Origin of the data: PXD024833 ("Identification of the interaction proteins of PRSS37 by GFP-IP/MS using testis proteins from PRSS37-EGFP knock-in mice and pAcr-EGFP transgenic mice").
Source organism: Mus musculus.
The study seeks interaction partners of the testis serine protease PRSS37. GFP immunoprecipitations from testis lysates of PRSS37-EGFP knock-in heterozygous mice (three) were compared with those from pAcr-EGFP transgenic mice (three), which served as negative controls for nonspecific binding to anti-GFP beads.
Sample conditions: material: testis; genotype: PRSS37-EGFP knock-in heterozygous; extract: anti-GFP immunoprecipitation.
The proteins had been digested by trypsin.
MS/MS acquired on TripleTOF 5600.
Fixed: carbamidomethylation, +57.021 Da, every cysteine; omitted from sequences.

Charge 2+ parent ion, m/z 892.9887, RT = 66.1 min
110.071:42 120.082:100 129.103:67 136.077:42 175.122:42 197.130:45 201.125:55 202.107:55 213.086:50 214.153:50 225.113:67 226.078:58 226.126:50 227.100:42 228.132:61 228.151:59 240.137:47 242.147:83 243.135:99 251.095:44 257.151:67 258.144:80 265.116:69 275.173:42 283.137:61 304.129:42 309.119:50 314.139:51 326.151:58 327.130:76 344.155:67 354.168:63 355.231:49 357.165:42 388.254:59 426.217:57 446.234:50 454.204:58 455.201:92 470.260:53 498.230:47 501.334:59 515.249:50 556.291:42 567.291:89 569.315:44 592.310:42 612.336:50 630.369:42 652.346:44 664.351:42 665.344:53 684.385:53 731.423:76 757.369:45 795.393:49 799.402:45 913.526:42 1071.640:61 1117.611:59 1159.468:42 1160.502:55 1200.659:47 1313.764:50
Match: QNTQLELNITELLQK (near certain, 99%)
Modified residues: none
Mass error: -2.9 ppm
Explained intensity: 28%
Bonds covered: 7 of 14
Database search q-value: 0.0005
Fragment matches: 567.291 = b5-H2O, 258.144 = y2-NH3, 327.130 = b3-NH3, 731.423 = y6, 344.155 = b3, 129.103 = y1-H2O, 1071.640 = y9, 501.334 = y4, 388.254 = y3, 226.078 = b2-NH3, 326.151 = b3-H2O, 454.204 = b4-H2O, 470.260 = int(LELN), 1313.764 = y11, 355.231 = int(LLQ), 275.173 = y2